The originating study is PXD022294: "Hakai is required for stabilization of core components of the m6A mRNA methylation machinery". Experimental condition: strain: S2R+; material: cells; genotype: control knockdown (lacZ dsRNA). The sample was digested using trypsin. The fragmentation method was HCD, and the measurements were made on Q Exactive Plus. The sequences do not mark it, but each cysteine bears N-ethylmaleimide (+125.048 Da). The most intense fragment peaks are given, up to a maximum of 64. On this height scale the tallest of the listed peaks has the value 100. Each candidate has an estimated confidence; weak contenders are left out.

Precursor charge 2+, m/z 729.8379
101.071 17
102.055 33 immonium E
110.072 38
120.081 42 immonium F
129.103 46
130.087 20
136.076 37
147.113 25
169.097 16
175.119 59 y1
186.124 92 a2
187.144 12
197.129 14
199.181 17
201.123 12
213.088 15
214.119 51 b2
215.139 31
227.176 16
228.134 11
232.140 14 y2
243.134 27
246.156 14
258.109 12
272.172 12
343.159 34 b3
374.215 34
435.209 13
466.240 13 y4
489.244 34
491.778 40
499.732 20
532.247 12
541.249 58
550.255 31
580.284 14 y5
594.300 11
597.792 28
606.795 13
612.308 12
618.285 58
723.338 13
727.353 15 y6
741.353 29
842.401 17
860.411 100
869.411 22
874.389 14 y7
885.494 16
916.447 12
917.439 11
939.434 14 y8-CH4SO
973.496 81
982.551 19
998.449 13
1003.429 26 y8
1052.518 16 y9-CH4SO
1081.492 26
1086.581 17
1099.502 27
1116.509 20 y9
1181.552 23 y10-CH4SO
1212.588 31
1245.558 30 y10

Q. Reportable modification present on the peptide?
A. Yes. Present: oxidation on M6.

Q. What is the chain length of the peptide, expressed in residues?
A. 12 residues.

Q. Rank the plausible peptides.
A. NVELEM(+15.99)FNSFGR
P(correct): 0.99
Lower-ranked matches: n/a

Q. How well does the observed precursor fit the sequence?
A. The theoretical value, m/z 729.8377, yields a relative error of +0.2 ppm.

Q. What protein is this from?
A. Protein partner of snf, isoform B (pps, A0A0B4K6G3), residues 1321 to 1332; the same sequence is also encoded elsewhere (other genes: 1).

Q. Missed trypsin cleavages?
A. No missed cleavages.